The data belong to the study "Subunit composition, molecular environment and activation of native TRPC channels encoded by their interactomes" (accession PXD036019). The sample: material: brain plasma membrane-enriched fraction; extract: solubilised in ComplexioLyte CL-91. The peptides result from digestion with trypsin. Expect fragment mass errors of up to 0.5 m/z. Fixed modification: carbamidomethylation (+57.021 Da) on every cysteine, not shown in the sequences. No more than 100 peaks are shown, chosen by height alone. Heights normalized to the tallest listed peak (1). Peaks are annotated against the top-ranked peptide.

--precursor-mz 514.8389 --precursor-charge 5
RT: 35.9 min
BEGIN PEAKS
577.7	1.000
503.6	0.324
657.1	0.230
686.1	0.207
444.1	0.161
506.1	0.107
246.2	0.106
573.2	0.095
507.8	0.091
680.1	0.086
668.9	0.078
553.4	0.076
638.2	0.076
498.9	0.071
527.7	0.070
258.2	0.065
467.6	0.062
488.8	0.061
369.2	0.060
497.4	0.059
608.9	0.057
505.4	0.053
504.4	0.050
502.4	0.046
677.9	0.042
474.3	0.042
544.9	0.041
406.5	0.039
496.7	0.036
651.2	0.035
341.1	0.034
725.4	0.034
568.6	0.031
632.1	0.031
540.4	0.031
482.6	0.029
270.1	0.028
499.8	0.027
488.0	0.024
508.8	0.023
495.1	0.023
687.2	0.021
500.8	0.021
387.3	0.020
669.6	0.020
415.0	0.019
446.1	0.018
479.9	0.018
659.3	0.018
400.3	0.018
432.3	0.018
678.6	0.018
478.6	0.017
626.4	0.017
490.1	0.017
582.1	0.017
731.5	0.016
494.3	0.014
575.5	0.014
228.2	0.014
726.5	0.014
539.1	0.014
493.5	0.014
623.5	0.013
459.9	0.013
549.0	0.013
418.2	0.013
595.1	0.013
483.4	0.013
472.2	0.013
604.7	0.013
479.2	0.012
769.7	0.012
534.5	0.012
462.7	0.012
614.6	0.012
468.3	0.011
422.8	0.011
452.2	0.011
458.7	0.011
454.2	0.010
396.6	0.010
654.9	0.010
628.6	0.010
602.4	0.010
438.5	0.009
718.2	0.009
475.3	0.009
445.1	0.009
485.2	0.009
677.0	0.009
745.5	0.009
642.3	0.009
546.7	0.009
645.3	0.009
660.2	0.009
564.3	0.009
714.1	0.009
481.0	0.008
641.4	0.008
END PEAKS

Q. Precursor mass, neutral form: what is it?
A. In daltons, 2569.158, from (m/z − 1.00728) × 5.

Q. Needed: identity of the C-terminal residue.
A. K, that is, lysine.

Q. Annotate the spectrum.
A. 246.2 = y2; 506.1 = b4-H2O; 573.2 = y11^2; 657.1 = b18^3 or b12^2; 677.9 = y13^2; 680.1 = b19-H2O^3; 686.1 = b19^3

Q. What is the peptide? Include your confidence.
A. HQEETTHAPGQPLHCSTGSPGDVK [0.98]